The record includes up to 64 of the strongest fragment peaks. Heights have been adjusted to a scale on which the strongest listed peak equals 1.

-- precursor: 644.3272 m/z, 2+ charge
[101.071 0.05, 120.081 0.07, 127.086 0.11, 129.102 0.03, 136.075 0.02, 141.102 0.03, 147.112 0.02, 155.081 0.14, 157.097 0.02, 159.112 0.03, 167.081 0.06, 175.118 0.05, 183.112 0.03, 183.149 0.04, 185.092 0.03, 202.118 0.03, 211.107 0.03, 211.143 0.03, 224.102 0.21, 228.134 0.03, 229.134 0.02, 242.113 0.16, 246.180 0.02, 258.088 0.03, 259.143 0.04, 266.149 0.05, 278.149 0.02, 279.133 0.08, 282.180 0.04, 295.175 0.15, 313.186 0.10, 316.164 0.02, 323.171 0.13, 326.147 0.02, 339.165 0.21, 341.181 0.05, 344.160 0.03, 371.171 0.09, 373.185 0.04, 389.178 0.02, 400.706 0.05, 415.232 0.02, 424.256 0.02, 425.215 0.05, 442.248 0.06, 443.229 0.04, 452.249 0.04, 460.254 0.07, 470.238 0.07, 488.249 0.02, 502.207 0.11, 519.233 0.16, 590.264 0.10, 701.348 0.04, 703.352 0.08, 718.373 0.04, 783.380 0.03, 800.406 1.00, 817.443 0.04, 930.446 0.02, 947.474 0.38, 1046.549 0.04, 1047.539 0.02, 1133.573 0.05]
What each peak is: 175.12 (y1 +R); 519.23 (y4 +PC(+57.02)S); 590.26 (y5 +A); 703.35 (y6 +L); 800.41 (y7 +P); 400.71 (y7^2+); 947.47 (y8 +F); 1046.55 (y9 +V); 1133.57 (y10 +S); 155.08 (b2 +GP); 242.11 (b3 +S); 341.18 (b4 +V); 488.25 (b5 +F); 502.21 (y4-NH3); 783.38 (y7-NH3); 930.45 (y8-NH3); 224.10 (b3-H2O); 323.17 (b4-H2O); 470.24 (b5-H2O); 127.09 (a2); 313.19 (a4); 460.25 (a5); 157.10 (internal PS-CO); 167.08 (internal PS-H2O); 183.15 (internal PL-CO); 185.09 (internal PS); 211.14 (internal PL); 258.09 (internal PC(+57.02)); 282.18 (internal PLA); 120.08 (immonium F)
Putative peptide: GPSVFPLAPC(+57.02)SR
Confidence in the match: 99%
Elemental formula: C57H90N16O16S | Monoisotopic mass: 1286.6441 Da | Error: -3.3 ppm | Cleavages seen: 8 of 11 | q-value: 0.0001 | Precursor neutral mass: 1286.640 Da

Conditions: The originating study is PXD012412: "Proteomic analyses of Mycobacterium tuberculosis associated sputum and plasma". Species listed for the study: Mycobacterium tuberculosis and Homo sapiens. Conditions of this sample: extract: FASP tryptic digest. The protein sample was treated with trypsin for digestion. Acquisition: HCD on Q Exactive.